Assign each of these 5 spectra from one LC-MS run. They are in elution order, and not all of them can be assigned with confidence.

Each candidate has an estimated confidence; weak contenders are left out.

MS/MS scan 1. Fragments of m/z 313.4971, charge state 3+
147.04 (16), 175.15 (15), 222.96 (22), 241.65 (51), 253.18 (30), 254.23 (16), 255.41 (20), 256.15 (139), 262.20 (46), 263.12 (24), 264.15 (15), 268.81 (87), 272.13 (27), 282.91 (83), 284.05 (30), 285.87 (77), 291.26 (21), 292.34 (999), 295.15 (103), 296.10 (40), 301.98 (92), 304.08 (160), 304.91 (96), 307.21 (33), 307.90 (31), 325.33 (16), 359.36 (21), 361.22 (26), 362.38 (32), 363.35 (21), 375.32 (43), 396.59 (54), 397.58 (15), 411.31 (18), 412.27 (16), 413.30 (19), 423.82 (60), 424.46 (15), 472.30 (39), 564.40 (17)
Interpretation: M(+15.99)RPYIDK
P(correct): 90%
Mods: oxidation on M1
Neutral mass: 937.469 Da
Stretches of unproven order: M1-R2, P3-Y4, D6-K7
Assigned peaks: 262.20 (y2) | 375.32 (y3) | 304.08 (b2) | 282.91 (b4++)

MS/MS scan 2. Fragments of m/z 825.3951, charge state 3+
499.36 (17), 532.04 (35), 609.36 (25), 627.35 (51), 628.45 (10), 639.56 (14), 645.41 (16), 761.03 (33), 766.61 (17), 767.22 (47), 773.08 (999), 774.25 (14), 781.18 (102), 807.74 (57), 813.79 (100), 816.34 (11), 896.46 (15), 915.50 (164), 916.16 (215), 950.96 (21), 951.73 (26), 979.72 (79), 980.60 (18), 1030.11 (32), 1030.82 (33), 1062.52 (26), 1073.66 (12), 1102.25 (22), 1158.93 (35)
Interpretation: GTP(+15.99)GSTGAP(+15.99)GVP(+15.99)GISGAP(+15.99)GQQGPP(+15.99)GHR
P(correct): 35%
Other candidates: another sequence or form - 65%
Neutral mass: 2473.163 Da
Assigned peaks: 1062.52 (y10) | 532.04 (y10++) | 781.18 (y16++) | 915.50 (y19++) | 950.96 (y20++) | 979.72 (y21++) | 1030.11 (y22++) | 1102.25 (y24++) | 1158.93 (y25++) | 773.08 (y25+++) | 627.35 (b8-H2O) | 628.45 (b8-H2O 13C)

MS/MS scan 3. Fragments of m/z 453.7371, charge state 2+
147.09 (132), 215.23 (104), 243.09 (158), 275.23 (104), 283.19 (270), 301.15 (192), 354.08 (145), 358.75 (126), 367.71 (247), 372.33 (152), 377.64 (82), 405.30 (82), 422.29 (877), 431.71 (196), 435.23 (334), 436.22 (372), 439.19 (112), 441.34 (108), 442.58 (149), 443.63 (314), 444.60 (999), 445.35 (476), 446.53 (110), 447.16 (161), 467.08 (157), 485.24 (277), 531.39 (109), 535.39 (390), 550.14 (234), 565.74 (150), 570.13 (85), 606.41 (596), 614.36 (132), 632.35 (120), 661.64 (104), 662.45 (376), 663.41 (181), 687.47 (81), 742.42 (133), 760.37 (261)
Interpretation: N(+0.98)GQALFQK
P(correct): 99%
Mods: deamidation on N1
Neutral mass: 905.460 Da
Stretches of unproven order: N1-G2
Assigned peaks: 147.09 (y1) | 275.23 (y2) | 422.29 (y3) | 535.39 (y4) | 606.41 (y5) | 367.71 (y6++) | 301.15 (b3) | 372.33 (b4) | 485.24 (b5) | 632.35 (b6) | 760.37 (b7) | 405.30 (y3-NH3) | 283.19 (b3-H2O) | 614.36 (b6-H2O) | 742.42 (b7-H2O) | 444.60 (parent-H2O++)

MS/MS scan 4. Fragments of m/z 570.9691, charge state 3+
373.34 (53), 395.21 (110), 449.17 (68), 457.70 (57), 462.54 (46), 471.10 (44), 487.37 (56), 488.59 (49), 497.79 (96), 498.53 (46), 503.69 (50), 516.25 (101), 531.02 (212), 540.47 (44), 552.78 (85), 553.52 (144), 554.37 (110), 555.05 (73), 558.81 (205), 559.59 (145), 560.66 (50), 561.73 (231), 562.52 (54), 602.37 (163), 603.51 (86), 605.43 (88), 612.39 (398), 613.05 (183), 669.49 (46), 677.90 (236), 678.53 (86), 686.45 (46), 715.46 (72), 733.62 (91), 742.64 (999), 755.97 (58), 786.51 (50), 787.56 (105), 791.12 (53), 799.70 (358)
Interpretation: KGYTMTIQAIDNPTR via the M+2 peak
P(correct): 50%
Other candidates: another sequence or form - 50%
Neutral mass: 1709.885 Da (M+2 peak)
Assigned peaks: 373.34 (y3) | 487.37 (y4) | 602.37 (y5) | 715.46 (y6) | 786.51 (y7) | 457.70 (y8++) | 791.12 (y14++) | 497.79 (b9++) | 603.51 (y5 13C)

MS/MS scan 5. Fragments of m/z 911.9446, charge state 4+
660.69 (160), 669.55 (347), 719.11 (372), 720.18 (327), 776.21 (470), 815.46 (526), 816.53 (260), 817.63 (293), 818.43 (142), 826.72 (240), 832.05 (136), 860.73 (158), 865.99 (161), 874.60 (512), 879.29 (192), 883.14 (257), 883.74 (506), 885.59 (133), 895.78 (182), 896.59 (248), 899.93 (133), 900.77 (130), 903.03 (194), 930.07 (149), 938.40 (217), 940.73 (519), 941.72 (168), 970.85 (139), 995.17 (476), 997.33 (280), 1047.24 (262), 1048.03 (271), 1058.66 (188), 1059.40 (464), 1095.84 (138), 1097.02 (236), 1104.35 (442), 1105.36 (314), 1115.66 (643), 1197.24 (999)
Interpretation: GNWNSREEIHSQLVNAIQELYGTDGGNSVDNVK via the M+1 peak
P(correct): 45%
Other candidates: another sequence or form - 55%
Neutral mass: 3643.749 Da (M+1 peak)
Assigned peaks: 940.73 (y18++) | 997.33 (y19++) | 1047.24 (y20++) | 883.14 (b15++) | 938.40 (b25+++) | 995.17 (b27+++)

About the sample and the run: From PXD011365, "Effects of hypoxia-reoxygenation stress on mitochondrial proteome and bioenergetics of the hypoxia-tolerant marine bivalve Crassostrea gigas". Organism: Magallana gigas. Experimental condition: material: gill mitochondria. Digestion: trypsin. MS2 fragmentation method: CID. Fragment masses are of low resolution, good to about 0.5 m/z.